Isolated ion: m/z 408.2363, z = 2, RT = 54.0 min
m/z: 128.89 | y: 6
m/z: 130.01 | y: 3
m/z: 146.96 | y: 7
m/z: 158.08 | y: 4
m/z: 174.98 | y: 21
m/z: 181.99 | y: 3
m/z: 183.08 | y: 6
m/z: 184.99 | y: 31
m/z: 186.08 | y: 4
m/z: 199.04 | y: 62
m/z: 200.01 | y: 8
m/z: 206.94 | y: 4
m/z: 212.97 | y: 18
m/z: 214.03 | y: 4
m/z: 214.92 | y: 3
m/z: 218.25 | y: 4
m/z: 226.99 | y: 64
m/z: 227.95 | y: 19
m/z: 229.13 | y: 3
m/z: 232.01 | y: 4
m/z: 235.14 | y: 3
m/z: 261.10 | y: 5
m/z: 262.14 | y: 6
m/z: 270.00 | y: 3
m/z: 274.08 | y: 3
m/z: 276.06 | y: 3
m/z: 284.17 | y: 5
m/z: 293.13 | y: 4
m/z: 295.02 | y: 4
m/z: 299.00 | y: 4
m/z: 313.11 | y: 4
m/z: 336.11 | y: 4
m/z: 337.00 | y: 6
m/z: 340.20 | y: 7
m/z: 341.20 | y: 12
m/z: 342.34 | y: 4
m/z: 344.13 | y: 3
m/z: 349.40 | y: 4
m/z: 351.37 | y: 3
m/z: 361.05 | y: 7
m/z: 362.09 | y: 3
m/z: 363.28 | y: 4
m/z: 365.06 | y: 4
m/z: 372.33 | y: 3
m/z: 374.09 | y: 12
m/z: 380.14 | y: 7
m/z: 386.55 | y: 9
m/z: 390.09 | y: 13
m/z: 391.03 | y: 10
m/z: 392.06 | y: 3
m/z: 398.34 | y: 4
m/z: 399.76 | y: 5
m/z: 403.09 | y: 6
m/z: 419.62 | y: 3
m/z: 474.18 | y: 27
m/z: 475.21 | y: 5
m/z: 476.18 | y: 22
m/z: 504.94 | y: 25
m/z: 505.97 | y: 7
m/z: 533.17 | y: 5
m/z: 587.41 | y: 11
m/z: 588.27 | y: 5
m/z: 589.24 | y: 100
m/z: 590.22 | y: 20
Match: LIIDEGR
Estimated confidence: 65%
Also possible: LLLDEGR (confidence 30%)
Leucine and isoleucine cannot be told apart here.
Observed mass: 814.458 Da
Fragment matches, taking the likeliest candidate: y1 = 174.98, a2 = 199.04, b2 = 226.99, y2 = 232.01, b3 = 340.20, y3 = 361.05, y4 = 476.18, y5 = 589.24, y5 13C = 590.22

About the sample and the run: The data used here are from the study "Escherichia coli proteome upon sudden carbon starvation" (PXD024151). Organism(s): Escherichia coli. Conditions of this sample: material: cells. Protease: trypsin. Acquisition: CID on LTQ Orbitrap Elite. Fragment tolerance: 0.5 m/z.